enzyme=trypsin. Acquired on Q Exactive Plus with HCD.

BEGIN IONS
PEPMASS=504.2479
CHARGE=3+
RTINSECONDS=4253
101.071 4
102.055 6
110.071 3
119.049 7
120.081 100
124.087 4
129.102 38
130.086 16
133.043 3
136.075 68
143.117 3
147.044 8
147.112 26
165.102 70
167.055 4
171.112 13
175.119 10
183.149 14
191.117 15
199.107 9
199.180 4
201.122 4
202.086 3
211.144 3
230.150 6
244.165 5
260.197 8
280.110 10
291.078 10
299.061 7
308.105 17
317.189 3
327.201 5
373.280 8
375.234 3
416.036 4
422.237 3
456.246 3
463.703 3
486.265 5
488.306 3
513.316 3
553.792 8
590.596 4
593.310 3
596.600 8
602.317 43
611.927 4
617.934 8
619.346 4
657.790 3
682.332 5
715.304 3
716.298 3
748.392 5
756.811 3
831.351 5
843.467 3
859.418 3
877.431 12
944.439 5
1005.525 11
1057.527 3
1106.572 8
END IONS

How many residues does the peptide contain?
12 residues.

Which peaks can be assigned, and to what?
[(102.06, "Imm-E"), (120.08, "Imm-F"), (129.10, "y1-H2O+"), (130.09, "y1-NH3+"), (133.04, "Imm-C(cam)"), (147.11, "y1+"), (171.11, "internal-PT-CO"), (199.11, "internal-PT"), (230.15, "internal-TK"), (260.20, "y2+"), (280.11, "a2+"), (308.11, "b2+"), (327.20, "internal-PTK"), (373.28, "y3+"), (456.25, "internal-PTKE"), (488.31, "y4+"), (553.79, "y9++"), (593.31, "y10-H2O++"), (602.32, "y10++"), (619.35, "y5+"), (682.33, "y11++"), (748.39, "y6+"), (859.42, "y7-H2O+"), (877.43, "y7+"), (1005.53, "y8+"), (1106.57, "y9+")]

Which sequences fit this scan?
FC(+57.02)PTKEEMDLLK (prob. 99%)